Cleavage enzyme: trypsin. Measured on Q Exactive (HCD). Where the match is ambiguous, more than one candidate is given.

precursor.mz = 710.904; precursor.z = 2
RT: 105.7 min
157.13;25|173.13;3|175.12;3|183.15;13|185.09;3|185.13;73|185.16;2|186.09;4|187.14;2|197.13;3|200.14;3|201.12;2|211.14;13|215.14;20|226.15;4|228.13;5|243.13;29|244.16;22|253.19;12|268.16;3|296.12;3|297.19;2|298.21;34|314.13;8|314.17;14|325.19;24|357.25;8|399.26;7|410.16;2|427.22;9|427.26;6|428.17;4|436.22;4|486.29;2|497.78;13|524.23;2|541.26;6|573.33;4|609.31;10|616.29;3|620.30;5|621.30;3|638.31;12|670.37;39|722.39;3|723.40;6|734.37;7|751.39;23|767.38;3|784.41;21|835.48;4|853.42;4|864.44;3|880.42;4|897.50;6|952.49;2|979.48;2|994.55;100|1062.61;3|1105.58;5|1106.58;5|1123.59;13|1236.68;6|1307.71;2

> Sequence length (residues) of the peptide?
13 residues.

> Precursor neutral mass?
M = (m/z − 1.00728) × 2 = 1419.793 Da.

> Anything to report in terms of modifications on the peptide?
No, none.

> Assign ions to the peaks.
157.13 a2, 183.15 internal PL-CO, 185.09 internal PS, 185.13 b2, 200.14 internal LN-CO, 211.14 internal PL, 215.14 internal IE-CO, 226.15 y2-H2O, 228.13 internal LN, 243.13 internal IE, 244.16 y2, 296.12 internal PSE-H2O, 298.21 b3, 314.13 internal PSE, 314.17 internal AIE, 325.19 internal PLN, 357.25 y3, 427.22 internal PSEL, 427.26 b4, 428.17 internal NPSE, 486.29 y4, 497.78 y9++, 573.33 y5, 638.31 internal PLNPSE, 670.37 y6, 784.41 y7, 897.50 y8, 994.55 y9, 1105.58 y10-H2O, 1106.58 y10-NH3, 1123.59 y10, 1236.68 y11, 1307.71 y12

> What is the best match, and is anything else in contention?
LAIEPLNPSELPK (confident, 99%)

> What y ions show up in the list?
y2, y3, y4, y5, y6, y7, y8, y9, y10, y11 and y12.

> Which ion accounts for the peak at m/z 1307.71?
mz=1307.71; ion=y12; description=the last 12 residues (AIEPLNPSELPK), charge 1+

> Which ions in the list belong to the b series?
b2, b3 and b4.